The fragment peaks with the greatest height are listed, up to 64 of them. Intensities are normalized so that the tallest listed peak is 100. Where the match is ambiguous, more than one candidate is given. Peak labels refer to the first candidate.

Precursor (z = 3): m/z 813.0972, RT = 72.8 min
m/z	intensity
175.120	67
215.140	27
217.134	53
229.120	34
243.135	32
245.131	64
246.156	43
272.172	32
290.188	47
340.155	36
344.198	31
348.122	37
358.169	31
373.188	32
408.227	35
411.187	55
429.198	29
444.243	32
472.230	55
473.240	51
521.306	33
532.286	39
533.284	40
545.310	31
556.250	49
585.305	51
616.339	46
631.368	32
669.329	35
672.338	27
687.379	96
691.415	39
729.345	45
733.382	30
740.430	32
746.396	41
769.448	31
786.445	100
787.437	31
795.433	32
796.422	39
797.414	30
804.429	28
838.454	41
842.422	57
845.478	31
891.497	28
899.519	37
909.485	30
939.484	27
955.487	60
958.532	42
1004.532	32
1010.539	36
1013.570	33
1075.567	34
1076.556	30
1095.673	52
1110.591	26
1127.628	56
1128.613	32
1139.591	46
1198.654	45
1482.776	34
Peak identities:
408.227 y3
521.306 y4
691.415 y6
838.454 y7
909.485 y8
1010.539 y9
1139.591 y10
1482.776 y13
243.135 b2
842.422 b7
955.487 b8
733.382 y13-NH3²⁺
891.497 b8-CH4SO
215.140 a2
Proposed sequence: LEQPM(ox)NLIPFVETAM(ox)GLLNFK, 99%
Modified residues: oxidation on M5 and oxidation on M15
Precursor error: +10.9 ppm
Explained intensity: 20%
Bond coverage: 10 of 20
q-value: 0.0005
Protein: Citramalyl-CoA lyase, mitochondrial (CLYBL, Q8N0X4)
Protein positions: 160-180
Measured neutral mass: 2436.270 Da
Order not fixed by the main ion series: L1-E2, Q3-L7, P9-V11, G16-L17, N19-K21

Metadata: The sample was taken from Homo sapiens. Recorded for this sample: material: kidney biopsy, formalin-fixed paraffin-embedded; clinical group: focal segmental glomerulosclerosis (children). Digested with trypsin. Note that the data were acquired on Q Exactive HF with HCD fragmentation.